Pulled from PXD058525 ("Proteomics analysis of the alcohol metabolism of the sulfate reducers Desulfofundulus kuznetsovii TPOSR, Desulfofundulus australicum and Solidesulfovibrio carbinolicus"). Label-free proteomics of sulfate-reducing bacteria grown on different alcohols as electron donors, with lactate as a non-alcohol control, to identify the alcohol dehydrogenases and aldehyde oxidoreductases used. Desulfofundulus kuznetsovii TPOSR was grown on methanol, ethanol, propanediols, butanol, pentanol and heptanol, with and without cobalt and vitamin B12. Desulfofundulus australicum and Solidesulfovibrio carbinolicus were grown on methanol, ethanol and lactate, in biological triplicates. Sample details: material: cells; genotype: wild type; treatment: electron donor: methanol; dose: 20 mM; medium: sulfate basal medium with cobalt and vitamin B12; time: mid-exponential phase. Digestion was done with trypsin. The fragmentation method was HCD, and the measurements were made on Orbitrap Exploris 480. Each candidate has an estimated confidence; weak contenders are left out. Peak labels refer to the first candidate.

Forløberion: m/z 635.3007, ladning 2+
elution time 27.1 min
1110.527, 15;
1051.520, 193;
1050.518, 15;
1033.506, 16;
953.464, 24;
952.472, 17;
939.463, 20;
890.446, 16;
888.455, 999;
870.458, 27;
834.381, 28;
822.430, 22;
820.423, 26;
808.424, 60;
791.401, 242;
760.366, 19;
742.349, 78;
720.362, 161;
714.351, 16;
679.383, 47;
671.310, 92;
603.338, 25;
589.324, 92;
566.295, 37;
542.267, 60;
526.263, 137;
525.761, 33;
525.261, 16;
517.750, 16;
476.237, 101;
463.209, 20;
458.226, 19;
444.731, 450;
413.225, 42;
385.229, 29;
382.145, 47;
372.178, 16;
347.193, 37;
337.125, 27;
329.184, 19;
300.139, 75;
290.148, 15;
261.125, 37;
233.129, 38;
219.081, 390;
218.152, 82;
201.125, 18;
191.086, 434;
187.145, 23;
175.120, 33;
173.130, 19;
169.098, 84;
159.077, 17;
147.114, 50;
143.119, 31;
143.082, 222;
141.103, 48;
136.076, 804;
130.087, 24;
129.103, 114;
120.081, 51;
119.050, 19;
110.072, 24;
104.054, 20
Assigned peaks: Imm-M 104.054, y1-H2O 129.103, y1-NH3 130.087, Imm-Y 136.076, int. PA-CO 141.103, y1 147.114, int. PA 169.098, a2 191.086, y2-NH3 201.125, y2 218.152, b2 219.081, int. YP-CO 233.129, int. YP 261.125, int. PAM 300.139, y3-H2O 329.184, y3 347.193, int. IEE 372.178, b3 382.145, int. PAMI 413.225, y8²⁺ 444.731, y4-H2O 458.226, y4 476.237, y9-NH3²⁺ 517.750, y9²⁺ 526.263, int. PAMIE 542.267, y5 589.324, int. PAMIEE 671.310, y6 720.362, y7 791.401, y8 888.455, y9-H2O 1033.506, y9 1051.520
Best hit: SMYPAMIEEAK
Est. probability: 0.99
PTMs: none
Chemical formula: C55H88N12O18S2
Theoretical neutral mass: 1268.5781 Da
Bond coverage: 9 of 10
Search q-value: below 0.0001
Stretches of unproven order: S1-M2